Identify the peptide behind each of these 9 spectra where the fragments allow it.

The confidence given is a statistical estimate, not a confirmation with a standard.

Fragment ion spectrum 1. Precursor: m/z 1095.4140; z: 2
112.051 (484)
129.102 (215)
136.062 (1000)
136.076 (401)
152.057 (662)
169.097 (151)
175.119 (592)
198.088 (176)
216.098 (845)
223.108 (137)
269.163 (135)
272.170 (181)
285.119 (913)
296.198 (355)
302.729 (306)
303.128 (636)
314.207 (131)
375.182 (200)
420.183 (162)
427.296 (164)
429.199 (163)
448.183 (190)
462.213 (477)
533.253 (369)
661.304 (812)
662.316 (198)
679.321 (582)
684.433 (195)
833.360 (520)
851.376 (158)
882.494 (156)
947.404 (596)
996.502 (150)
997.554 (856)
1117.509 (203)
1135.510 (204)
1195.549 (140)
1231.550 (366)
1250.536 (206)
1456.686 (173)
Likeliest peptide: TNSYAGS(+79.97)VNGLNGDGAASMS(+79.97)R selected as M+1 - possible, 50% or TNSYAGS(+79.97)VNGLNGDGAAS(+79.97)MSR selected as M+1 - unlikely, 5% or TNS(+79.97)YAGSVNGLNGDGAASMS(+79.97)R selected as M+1 - unlikely, 5% or anything else - possible, 40%
Explained peaks for the leading candidate: 136.076: imm(Y), 175.119: y1, 198.088: b2-H2O, 216.098: b2, 285.119: b3-H2O, 303.128: b3, 375.182: y3-H3PO4, 448.183: b4-H2O, 462.213: y4-H3PO4, 533.253: y5-H3PO4, 661.304: y7-H3PO4, 833.360: y9-H3PO4, 947.404: y10-H3PO4, 1117.509: y12-H3PO4, 1231.550: y13-H3PO4

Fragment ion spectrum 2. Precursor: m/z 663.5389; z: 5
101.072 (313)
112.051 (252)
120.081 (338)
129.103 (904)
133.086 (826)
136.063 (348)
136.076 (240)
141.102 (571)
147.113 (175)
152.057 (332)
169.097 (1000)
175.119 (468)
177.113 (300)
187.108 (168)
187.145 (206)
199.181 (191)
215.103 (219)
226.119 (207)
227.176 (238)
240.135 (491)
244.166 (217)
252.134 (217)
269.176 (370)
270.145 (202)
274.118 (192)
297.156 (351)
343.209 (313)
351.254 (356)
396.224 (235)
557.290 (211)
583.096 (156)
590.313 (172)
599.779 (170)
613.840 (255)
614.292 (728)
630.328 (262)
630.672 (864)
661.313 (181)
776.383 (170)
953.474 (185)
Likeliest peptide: none found

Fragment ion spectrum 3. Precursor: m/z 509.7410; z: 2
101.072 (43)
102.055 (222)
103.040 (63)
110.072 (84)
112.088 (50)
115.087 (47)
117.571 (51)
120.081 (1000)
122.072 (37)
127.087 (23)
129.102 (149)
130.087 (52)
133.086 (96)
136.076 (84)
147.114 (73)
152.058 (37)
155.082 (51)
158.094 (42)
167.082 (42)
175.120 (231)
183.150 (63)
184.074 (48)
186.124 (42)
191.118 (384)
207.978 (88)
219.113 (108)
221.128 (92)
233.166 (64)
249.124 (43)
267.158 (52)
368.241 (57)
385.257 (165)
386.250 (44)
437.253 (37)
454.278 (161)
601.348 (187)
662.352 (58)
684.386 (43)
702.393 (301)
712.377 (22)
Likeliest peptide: AFTFS(+79.97)PIR - confident, 99%
Share of listed intensity explained: 61%
Bonds covered: 3 of 7
Explained peaks: 112.088: imm(R-NH3), 120.081: imm(F), 158.094: y1-NH3, 175.120: y1, 191.118: a2, 219.113: b2, 221.128: internal-FT-CO, 249.124: internal-FT, 385.257: y3, 454.278: y4-H3PO4, 601.348: y5-H3PO4, 702.393: y6-H3PO4

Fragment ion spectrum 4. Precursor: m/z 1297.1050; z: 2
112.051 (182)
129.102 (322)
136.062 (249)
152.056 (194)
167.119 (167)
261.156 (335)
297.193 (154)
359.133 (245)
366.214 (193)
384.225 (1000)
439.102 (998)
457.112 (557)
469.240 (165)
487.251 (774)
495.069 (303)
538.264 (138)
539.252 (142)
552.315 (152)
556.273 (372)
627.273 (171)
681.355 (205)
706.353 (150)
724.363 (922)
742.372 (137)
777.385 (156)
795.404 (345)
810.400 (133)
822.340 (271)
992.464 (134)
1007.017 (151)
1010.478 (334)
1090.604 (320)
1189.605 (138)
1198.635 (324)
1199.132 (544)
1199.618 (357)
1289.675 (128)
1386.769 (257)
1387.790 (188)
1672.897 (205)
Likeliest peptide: KTAT(+79.97)PAEEAEPAKPVVAPAS(+79.97)PENK selected as M+1 - likely, 80% or KT(+79.97)ATPAEEAEPAKPVVAPAS(+79.97)PENK selected as M+1 - unlikely, 15%
Explained peaks for the leading candidate: 129.102: y1-H2O, 261.156: y2, 297.193: internal-PAK, 384.225: b4-H3PO4, 469.240: y4-H2O, 487.251: y4, 552.315: b6-H3PO4, 556.273: y5-H3PO4, 681.355: b7-H3PO4, 724.363: y7-H3PO4, 795.404: y8-H3PO4, 810.400: b8-H3PO4, 822.340: y7, 992.464: y9, 1007.017: y20-H3PO4++, 1010.478: b10-H3PO4, 1090.604: y11-H3PO4, 1386.769: y14-H3PO4, 1672.897: b17-H3PO4

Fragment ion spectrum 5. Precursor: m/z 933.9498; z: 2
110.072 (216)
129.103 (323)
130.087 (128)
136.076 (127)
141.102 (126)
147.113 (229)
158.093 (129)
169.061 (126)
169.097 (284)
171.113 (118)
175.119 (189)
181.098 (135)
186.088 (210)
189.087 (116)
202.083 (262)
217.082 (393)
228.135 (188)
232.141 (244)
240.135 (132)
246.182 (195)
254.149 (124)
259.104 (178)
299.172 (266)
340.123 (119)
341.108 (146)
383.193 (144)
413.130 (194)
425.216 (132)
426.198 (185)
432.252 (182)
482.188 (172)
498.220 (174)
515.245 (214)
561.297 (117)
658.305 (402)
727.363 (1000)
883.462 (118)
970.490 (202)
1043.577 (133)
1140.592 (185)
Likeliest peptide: SEINALGLSGVPS(+79.97)EADVK selected as M+1 - confident, 98%
Share of listed intensity explained: 58%
Bonds covered: 6 of 17
Explained peaks: 129.103: y1-H2O, 130.087: y1-NH3, 147.113: y1, 158.093: internal-NA-CO, 171.113: internal-LG, 186.088: internal-NA, 189.087: a2, 217.082: b2, 228.135: internal-IN, 246.182: y2, 254.149: internal-GVP, 299.172: internal-INA, 426.198: b4-H2O, 432.252: y4, 498.220: b5-NH3, 515.245: b5, 561.297: y5, 727.363: y7-H3PO4, 883.462: y9-H3PO4, 970.490: y10-H3PO4, 1140.592: y12-H3PO4

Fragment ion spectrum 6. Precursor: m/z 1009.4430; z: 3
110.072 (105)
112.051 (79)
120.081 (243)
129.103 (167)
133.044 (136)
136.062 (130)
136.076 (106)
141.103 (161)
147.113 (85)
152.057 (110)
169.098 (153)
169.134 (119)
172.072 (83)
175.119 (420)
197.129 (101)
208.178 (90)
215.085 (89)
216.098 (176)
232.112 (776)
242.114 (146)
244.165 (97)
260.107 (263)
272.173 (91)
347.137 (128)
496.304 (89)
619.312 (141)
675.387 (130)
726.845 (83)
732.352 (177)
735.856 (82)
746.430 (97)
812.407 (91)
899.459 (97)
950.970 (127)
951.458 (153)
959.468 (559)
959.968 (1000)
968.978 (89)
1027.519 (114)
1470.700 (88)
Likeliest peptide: C(+57.02)VSETAQS(+79.97)PVTGASTPMSQGASANMHALR - possible, 45% or C(+57.02)VSETAQSPVTGAST(+79.97)PMSQGASANMHALR - unlikely, 25% or C(+57.02)VSETAQSPVTGAS(+79.97)TPMSQGASANMHALR - unlikely, 10% or C(+57.02)VSET(+79.97)AQSPVTGASTPMSQGASANMHALR - unlikely, 5% or anything else - unlikely, 15%
Explained peaks for the leading candidate: 110.072: imm(H), 133.044: a1, 175.119: y1, 216.098: internal-GAS, 232.112: a2, 260.107: b2, 347.137: b3, 496.304: y4, 726.845: y14-H2O++, 735.856: y14++, 812.407: y7, 899.459: y8, 1027.519: y10, 1470.700: y14

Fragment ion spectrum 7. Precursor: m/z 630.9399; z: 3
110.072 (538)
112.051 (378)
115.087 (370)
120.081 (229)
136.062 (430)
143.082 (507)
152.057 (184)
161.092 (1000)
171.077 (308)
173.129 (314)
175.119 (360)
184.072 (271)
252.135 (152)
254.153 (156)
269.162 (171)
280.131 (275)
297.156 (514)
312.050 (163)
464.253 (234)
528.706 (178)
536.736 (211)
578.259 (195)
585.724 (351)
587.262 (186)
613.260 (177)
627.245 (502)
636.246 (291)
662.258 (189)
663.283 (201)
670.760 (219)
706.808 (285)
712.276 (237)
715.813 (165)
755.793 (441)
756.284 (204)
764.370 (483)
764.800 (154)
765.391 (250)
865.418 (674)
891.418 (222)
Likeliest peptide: T(+79.97)RSHM(+15.99)AFENTSTSIAAA - unlikely, 35% or TRS(+79.97)HM(+15.99)AFENTSTSIAAA - unlikely, 35% or anything else - unlikely, 30%
Explained peaks for the leading candidate: 110.072: imm(H), 120.081: imm(F), 143.082: y2-H2O, 161.092: y2, 528.706: b8++, 536.736: b9-H3PO4++, 585.724: b9++, 587.262: b10-H3PO4++, 627.245: b10-H2O++, 636.246: b10++, 670.760: b11-H2O++, 764.800: b13-H2O++

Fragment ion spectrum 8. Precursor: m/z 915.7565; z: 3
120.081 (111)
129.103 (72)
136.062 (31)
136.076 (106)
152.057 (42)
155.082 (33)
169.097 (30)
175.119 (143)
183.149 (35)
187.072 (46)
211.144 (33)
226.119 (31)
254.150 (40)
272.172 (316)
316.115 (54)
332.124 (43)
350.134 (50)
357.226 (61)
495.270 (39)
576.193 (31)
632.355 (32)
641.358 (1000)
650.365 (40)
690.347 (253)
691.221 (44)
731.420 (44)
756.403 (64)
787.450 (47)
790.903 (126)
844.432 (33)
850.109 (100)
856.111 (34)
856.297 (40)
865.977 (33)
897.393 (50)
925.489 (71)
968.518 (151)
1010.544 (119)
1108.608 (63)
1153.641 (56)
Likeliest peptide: FDSLNLS(+79.97)NAGSRPRT(+79.97)PPPSSSALGR selected as M+1 - unlikely, 20% or FDSLNLSNAGS(+79.97)RPRT(+79.97)PPPSSSALGR selected as M+1 - unlikely, 15% or anything else - likely, 65%
Explained peaks for the leading candidate: 120.081: imm(F), 175.119: y1, 332.124: b3-H2O, 350.134: b3, 690.347: b6, 756.403: y8-H2O, 968.518: y10

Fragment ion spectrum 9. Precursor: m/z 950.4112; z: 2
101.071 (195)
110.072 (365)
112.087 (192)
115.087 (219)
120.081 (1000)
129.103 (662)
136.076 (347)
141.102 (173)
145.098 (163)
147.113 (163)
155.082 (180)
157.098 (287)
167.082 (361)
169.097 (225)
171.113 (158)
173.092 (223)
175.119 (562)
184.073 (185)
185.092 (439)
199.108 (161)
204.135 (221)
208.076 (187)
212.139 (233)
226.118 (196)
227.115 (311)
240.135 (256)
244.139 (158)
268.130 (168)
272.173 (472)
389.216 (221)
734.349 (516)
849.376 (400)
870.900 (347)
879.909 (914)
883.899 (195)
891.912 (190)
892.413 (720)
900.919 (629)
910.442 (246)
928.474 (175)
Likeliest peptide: SRVEFDDYYRES(+79.97)PR selected as M+1 - likely, 70% or anything else - unlikely, 30%
Explained peaks: 112.087: imm(R-NH3), 120.081: imm(F), 136.076: imm(Y), 175.119: y1, 227.115: b2-NH3, 244.139: b2, 272.173: y2, 734.349: b6, 849.376: b7, 900.919: precursor-H3PO4++

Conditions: Sample: Neurospora crassa. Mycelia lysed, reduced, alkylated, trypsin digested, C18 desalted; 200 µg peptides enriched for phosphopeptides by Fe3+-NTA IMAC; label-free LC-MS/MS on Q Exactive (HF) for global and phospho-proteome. The protease used was trypsin.